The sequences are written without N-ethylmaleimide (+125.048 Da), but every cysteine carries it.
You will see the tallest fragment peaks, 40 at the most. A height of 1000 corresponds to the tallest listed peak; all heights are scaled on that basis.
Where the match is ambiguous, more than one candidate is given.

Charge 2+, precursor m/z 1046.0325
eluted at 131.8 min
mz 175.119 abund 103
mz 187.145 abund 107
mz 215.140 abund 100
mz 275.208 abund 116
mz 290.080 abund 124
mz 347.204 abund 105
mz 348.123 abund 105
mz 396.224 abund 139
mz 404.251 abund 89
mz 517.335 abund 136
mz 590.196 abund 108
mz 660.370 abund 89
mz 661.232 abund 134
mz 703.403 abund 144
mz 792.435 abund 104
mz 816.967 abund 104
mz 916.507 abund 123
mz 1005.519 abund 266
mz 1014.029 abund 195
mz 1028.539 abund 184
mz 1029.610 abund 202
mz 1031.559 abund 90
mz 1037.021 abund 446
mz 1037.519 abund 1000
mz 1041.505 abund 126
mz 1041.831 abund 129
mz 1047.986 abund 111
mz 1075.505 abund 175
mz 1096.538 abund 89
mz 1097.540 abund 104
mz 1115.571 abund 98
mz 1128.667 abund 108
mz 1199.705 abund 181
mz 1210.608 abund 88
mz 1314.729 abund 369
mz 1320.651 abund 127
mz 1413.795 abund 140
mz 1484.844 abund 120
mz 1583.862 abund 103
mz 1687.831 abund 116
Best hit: QMAEM(ox)AVDAVLNVADIEKK (medium, 75%); alternatively QM(ox)AEMAVDAVLNVADIEKK (very low, 25%)
Localization is not certain.
Fragment assignments (first sequence): [(275.208, "y2"), (348.123, "int(AEM(ox))"), (404.251, "y3"), (517.335, "y4"), (590.196, "b5-NH3"), (661.232, "b6-NH3"), (703.403, "y6"), (916.507, "y8"), (1014.029, "parent-CH4SO²⁺"), (1029.610, "y9"), (1037.021, "parent-H2O²⁺"), (1037.519, "parent-NH3²⁺"), (1128.667, "y10"), (1199.705, "y11"), (1314.729, "y12"), (1413.795, "y13"), (1484.844, "y14"), (1687.831, "b16")]

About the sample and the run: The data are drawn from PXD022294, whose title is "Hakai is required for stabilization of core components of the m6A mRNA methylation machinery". The sample is from Drosophila melanogaster. The sample: strain: S2R+; material: cells; silac mix: Hakai knockdown (heavy) vs lacZ control knockdown (light), forward. Proteins were proteolysed with trypsin. Acquisition: HCD on Q Exactive Plus.